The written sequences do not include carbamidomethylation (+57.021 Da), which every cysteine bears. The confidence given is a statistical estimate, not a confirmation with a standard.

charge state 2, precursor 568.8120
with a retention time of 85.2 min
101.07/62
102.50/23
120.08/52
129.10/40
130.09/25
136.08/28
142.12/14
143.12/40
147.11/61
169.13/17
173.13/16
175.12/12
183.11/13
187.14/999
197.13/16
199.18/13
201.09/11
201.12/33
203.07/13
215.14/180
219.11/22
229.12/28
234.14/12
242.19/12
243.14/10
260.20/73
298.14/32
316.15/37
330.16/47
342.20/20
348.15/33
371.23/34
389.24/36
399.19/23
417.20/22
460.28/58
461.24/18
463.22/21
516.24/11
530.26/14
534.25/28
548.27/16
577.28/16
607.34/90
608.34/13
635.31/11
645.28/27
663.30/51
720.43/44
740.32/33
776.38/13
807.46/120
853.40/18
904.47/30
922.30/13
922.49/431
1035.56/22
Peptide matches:
- TLDSLFAEIK (confidence 99%)
Calculated mass: 1135.6125 Da | Mass error: -2.7 ppm | Cleavages seen: 8 of 9 | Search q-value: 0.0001 | Neutral mass: 1135.609 Da | Order taken from the database: T1-L2
Interpreted peaks: y1 (147.11); y2 (260.20); y3 (389.24); y4 (460.28); y5 (607.34); y6 (720.43); y7 (807.46); y8 (922.49); b2 (215.14); b3 (330.16); b4 (417.20); y1-H2O (129.10); y1-NH3 (130.09); y2-H2O (242.19); y3-H2O (371.23); y8-H2O (904.47); b2-H2O (197.13); b4-H2O (399.19); a2 (187.14); internal SL-CO (173.13); internal SL-H2O (183.11); internal AE (201.09); internal SL (201.12); internal DS (203.07); internal FA (219.11); internal LD (229.12); internal EI (243.14); internal LDS-H2O (298.14); internal LDS (316.15); internal FAE (348.15); internal LFAE (461.24); internal DSLF (463.22); imm. F (120.08)

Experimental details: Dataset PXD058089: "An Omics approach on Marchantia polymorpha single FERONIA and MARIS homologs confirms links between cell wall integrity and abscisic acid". Sample species: Marchantia polymorpha. Recorded for this sample: run type: fraction series; material: thallus with rhizoids; pooled conditions: Tak-1, Tak-2, Mpfer-1, Mpmri-1; extract: strong cation exchange fractionation; fraction: SCX fraction 6. Cleavage enzyme: trypsin. Instrument: Q Exactive Plus (fragmentation by HCD).